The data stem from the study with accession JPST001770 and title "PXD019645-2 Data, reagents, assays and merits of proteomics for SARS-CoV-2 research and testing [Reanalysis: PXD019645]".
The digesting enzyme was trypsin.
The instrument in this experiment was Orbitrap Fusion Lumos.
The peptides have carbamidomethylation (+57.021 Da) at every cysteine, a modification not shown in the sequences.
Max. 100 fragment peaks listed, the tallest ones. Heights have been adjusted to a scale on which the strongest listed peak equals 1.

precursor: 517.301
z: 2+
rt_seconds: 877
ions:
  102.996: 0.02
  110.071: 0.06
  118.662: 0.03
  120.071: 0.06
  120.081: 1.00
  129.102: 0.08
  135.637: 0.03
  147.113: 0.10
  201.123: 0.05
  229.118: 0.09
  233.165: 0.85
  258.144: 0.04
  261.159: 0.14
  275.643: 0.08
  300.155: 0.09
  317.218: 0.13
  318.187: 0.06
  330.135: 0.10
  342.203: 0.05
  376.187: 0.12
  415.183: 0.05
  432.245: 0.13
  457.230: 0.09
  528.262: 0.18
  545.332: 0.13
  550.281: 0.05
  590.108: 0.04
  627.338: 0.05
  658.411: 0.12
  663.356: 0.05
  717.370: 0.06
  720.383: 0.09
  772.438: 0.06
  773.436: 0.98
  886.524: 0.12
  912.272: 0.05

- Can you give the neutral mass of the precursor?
  (m/z − 1.00728) × 2 = 1032.587 Da.

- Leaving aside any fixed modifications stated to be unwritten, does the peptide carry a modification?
  No, none.

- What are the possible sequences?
  FLDIIDAVK
Chance of being right: 99%
Runners-up: -

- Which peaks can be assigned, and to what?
  120.081 -> imm F, 129.102 -> y(1)-H2O, 147.113 -> y(1), 201.123 -> int. LD-CO, 229.118 -> int. LD, 233.165 -> a(2), 261.159 -> b(2), 300.155 -> int. IDA, 317.218 -> y(3), 342.203 -> int. LDI, 376.187 -> b(3), 432.245 -> y(4), 457.230 -> int. DIID, 545.332 -> y(5), 658.411 -> y(6), 773.436 -> y(7), 886.524 -> y(8)

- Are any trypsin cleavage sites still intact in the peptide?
  No site was missed.